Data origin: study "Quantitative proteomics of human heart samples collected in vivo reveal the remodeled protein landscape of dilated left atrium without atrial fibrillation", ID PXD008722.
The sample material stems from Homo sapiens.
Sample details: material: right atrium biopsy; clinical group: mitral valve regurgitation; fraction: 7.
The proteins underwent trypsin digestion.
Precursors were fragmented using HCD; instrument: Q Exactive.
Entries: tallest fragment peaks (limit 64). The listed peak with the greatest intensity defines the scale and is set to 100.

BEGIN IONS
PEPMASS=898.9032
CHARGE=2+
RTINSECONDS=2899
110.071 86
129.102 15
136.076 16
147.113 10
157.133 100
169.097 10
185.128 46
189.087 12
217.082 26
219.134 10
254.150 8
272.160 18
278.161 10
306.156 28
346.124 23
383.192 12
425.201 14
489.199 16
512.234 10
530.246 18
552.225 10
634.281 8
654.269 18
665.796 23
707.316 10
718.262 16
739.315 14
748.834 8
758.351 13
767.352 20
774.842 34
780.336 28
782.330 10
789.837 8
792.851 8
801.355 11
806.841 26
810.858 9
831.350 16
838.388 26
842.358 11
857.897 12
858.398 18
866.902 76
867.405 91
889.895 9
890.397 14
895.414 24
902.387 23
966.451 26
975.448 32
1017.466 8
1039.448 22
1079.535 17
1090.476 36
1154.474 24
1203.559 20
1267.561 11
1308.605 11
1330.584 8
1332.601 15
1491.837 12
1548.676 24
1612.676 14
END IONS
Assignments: {"219.134": "y2 +SI", "718.262": "y6", "831.350": "y7 +L", "902.387": "y8 +A", "1039.448": "y9 +H", "1154.474": "y10 +D", "1267.561": "y11 +L", "634.281": "y11++", "1612.676": "y14 +SEE", "806.841": "y14++", "185.128": "b2 +AI", "272.160": "b3 +S", "530.246": "b5 +EE", "758.351": "b7 +LD", "895.414": "b8 +H", "966.451": "b9 +A", "1079.535": "b10 +L", "1330.584": "b12 +ND(na)", "665.796": "b12++", "739.315": "b13++ +M(ox)", "789.837": "b14++ +T", "654.269": "y6-CH4SO", "767.352": "y7-CH4SO", "838.388": "y8-CH4SO", "975.448": "y9-CH4SO", "1090.476": "y10-CH4SO", "1203.559": "y11-CH4SO", "1332.601": "y12-CH4SO", "1548.676": "y14-CH4SO", "774.842": "y14-CH4SO++", "254.150": "b3-H2O", "383.192": "b4-H2O", "512.234": "b5-H2O", "157.133": "a2", "866.902": "precursor-CH4SO++", "889.895": "precursor-H2O++", "890.397": "precursor-NH3++", "189.087": "internal TS", "217.082": "internal SE", "346.124": "internal SEE", "110.071": "immonium H", "867.405": "precursor-CH4SO++ isotope"}
Proposed sequence: AISEELDHALNDM(ox)TSI with a sodium ion in place of a proton (+21.982 Da) (unlocalised) [probable]
Precursor neutral mass: 1795.792 Da